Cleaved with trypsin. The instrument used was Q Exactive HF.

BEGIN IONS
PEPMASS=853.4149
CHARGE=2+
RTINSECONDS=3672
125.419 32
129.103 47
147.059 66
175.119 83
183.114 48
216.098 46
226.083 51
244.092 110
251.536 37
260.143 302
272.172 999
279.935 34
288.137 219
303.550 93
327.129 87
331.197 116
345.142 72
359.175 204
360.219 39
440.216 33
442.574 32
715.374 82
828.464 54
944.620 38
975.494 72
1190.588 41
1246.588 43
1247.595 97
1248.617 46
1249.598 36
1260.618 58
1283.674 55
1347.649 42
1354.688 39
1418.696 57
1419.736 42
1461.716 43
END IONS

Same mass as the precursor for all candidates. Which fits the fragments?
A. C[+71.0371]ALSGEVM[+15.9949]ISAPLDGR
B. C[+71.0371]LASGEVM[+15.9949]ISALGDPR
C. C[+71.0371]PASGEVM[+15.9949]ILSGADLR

Which one? B, C[+71.0371]LASGEVM[+15.9949]ISALGDPR. Matched b and y fragment ions: 8 for A, 10 for B and 1 for C.

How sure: near certain, 99%
Ion assignments:
a1: 147.059
y1: 175.119
int. ASG: 216.098
a2: 260.143
y2: 272.172
b2: 288.137
int. ASGE: 345.142
b3: 359.175
y7: 715.374
y8: 828.464
y9: 975.494
y12: 1260.618
y13: 1347.649
y14-CH4SO: 1354.688
y14: 1418.696